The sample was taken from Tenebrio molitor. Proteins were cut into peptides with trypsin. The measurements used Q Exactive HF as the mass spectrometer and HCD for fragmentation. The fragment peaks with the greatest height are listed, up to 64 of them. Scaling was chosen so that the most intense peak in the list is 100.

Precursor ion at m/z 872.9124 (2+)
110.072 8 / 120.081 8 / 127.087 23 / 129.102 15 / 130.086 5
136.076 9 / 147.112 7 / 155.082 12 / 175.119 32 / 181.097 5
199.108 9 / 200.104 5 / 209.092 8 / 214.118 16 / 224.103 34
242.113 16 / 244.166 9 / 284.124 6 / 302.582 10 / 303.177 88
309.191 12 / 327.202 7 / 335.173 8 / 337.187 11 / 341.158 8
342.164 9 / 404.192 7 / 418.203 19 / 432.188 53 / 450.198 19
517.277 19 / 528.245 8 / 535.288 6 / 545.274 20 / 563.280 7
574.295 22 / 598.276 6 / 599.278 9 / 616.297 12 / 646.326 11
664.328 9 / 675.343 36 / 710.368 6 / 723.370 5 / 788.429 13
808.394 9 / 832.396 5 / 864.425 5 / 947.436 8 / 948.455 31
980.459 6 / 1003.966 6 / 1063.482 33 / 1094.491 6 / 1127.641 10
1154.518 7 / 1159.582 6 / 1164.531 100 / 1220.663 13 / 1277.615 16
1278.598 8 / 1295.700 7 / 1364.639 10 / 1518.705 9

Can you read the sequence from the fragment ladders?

At charge 2+, a precursor m/z of 872.9124 gives a neutral mass of 1743.810 Da.

y series, reading in from the C-terminus, initial value water plus a proton (19.018):
y1 175.119: +156.101 = R
y2 303.177: +128.058 = Q
y3 418.203: +115.026 = D
y4 517.277: +99.074 = V
y5 574.295: +57.018 = G
y6 675.343: +101.048 = T
y7 788.429: +113.086 = L/I
y8 948.455: +160.026 = C(+57.02)
y9 1063.482: +115.027 = D
y10 1164.531: +101.049 = T
y11 1277.615: +113.084 = L/I
y12 1364.639: +87.024 = S
y14 1518.705: +154.066 = a gap (could be G + P, in either order)
Taking the last y ion from MH+ leaves 226.11 = a gap (could be E + P, in either order)

Partial sequence: [gap 226.11][gap 154.066]SLTDC(cam)LTGVDQR. L = Leu or Ile.

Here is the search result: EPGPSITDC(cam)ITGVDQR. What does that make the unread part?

EP weighs 226.095, for the gap of 226.11.
GP weighs 154.074, for the gap of 154.066.
The peptide's calculated mass is 1743.810 Da.

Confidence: 0.99
Fragment ions: 127.087 (internal PG-CO); 155.082 (internal PG); 175.119 (y1); 199.108 (a2); 209.092 (b2-H2O); 224.103 (internal GPS-H2O); 242.113 (internal GPS); 284.124 (b3); 303.177 (y2); 418.203 (y3); 432.188 (internal C(cam)ITG); 450.198 (b5-H2O); 517.277 (y4); 563.280 (b6-H2O); 574.295 (y5); 664.328 (b7-H2O); 675.343 (y6); 788.429 (y7); 808.394 (y15^2); 948.455 (y8); 1063.482 (y9); 1164.531 (y10); 1277.615 (y11); 1364.639 (y12); 1518.705 (y14)